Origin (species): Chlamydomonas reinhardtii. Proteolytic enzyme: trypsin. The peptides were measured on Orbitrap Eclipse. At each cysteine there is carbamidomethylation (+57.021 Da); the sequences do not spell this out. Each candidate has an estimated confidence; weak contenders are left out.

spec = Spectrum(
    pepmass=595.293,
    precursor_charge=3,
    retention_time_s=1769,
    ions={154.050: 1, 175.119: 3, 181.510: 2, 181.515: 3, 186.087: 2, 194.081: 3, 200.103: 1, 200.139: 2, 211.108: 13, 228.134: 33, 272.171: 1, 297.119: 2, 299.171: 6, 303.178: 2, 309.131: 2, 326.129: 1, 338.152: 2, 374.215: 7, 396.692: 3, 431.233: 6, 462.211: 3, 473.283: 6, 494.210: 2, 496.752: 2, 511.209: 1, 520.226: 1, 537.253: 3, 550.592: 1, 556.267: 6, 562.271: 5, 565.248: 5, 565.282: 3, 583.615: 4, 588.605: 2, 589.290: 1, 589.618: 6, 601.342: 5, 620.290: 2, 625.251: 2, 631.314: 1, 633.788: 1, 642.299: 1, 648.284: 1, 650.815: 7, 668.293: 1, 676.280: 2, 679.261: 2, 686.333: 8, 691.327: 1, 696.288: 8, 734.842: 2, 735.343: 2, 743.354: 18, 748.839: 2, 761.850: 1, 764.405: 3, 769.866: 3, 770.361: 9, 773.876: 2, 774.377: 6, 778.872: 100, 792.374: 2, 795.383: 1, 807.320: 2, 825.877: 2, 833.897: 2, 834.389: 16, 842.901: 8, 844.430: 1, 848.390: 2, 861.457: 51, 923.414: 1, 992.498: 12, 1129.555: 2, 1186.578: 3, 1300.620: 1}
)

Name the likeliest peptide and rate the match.
  VQANANGHMPYQVAQR (firm, 99%)

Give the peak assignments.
{"y14++": 778.872, "y7+": 861.457, "b2+": 228.134, "y13++": 743.354, "y15-NH3++": 834.389, "b2-NH3+": 211.108, "y8+": 992.498, "y14-NH3++": 770.361, "y15++": 842.901, "y12++": 686.333, "y3+": 374.215, "y11++": 650.815, "b3+": 299.171, "y4+": 473.283, "y7++": 431.233, "parent-NH3+++": 589.618, "y15+++": 562.271, "y5+": 601.342, "y1+": 175.119, "b9++": 462.211, "b8++": 396.692, "y6+": 764.405, "y9++": 565.282, "y10+": 1186.578, "y9+": 1129.555, "y2+": 303.178, "int. NGH": 309.131, "a2+": 200.139, "y13-NH3++ M+1": 735.343, "y8++": 496.752, "b8+": 792.374, "int. AN": 186.087, "y13-NH3++": 734.842, "int. MPYQ": 520.226, "int. QA": 200.103, "y11+": 1300.620, "y7-NH3+": 844.430, "b9+": 923.414, "y11-NH3++": 642.299, "parent-H2O+++": 589.290, "int. GHM": 326.129}